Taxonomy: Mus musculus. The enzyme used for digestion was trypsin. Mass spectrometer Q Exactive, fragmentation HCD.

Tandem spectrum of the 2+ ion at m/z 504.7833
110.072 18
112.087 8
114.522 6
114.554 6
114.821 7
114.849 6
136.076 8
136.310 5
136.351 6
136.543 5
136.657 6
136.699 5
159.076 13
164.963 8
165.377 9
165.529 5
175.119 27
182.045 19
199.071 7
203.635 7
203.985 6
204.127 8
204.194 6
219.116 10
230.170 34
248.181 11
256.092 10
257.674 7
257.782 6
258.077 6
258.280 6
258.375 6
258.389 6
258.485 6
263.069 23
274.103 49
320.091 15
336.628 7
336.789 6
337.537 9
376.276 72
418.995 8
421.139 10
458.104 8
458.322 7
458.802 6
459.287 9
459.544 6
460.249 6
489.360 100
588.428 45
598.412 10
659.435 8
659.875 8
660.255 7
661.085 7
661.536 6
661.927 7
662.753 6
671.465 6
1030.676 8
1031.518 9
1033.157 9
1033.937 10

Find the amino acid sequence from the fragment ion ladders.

With m/z 504.7833 and charge 2+, the precursor has a neutral mass of 1007.552 Da.

y ladder as read from the C-terminus, with water plus a proton (19.018) as the base:
y1 376.276: +357.258 = K(+229.16)
y2 489.360: +113.084 = L/I
y3 588.428: +99.068 = V
From the final y ion to the full peptide (MH+): 420.13 = a stretch that the mass alone does not identify

b ladder, starting at 1.007 for a proton, read from the N-terminus:
b2 159.076: +158.069 = a gap that may be A + S, or G + T (this step gives no order)
b3 274.103: +115.027 = D
b4 421.139: +147.036 = M(+15.99)
Beyond the last b ion, up to the whole peptide (MH+, less water): 569.41 = a stretch that the mass alone does not identify

Combined: [158.069 Da]DM[Oxidation]VLK[TMT6plex]. These steps give only the mass of each gap. L stands for leucine or isoleucine, which have the same mass.

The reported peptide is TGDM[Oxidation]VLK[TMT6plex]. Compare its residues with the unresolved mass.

Gap 158.069 -> TG (158.069)
Its calculated mass is 1007.552 Da, and the precursor gives 1007.552.

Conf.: 98%
Marked peaks: y(2)+ = 489.360, y(1)+ = 376.276, b(3)+ = 274.103, y(3)+ = 588.428, tag ion = 230.170, internal GDM[Oxidation] = 320.091, b(2)+ = 159.076, b(4)+ = 421.139, b(3)-H2O+ = 256.092, y(4)-CH4SO+ = 671.465